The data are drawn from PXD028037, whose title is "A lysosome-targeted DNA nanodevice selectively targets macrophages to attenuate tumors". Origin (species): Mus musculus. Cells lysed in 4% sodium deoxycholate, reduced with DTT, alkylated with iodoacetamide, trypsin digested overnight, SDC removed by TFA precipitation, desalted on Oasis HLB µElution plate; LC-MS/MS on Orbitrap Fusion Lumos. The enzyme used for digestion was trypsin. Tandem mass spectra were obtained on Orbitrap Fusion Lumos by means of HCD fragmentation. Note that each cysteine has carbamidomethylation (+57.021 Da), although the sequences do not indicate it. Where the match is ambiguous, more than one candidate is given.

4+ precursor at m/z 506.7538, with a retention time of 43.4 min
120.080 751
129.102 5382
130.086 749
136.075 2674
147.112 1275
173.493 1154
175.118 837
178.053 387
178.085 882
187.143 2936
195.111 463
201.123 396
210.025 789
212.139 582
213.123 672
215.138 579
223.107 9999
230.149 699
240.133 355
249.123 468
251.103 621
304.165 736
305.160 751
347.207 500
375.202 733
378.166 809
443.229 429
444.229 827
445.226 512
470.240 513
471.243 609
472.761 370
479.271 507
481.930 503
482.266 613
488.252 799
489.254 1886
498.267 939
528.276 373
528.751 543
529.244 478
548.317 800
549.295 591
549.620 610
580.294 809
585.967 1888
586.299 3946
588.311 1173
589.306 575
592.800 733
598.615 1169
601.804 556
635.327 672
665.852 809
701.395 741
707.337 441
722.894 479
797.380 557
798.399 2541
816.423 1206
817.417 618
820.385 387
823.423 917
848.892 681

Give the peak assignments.
147.112 = y1 +K | 588.311 = y5 | 701.395 = y6 +I | 816.423 = y7 +D | 472.761 = y8(2+) +K | 601.804 = y10(2+) +EE | 665.852 = y11(2+) +K | 481.930 = y12(3+) +L | 823.423 = y14(2+) +SD | 444.229 = y15(4+) +Q | 251.103 = b2 +SY | 129.102 = y1-H2O | 130.086 = y1-NH3 | 528.276 = y9-H2O(2+) | 592.800 = y10-H2O(2+) | 223.107 = a2 | 136.075 = imm Y | 482.266 = y12(3+) isotope

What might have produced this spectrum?
SYQSDLKEEKDINNNVK
Chance of being right: 99%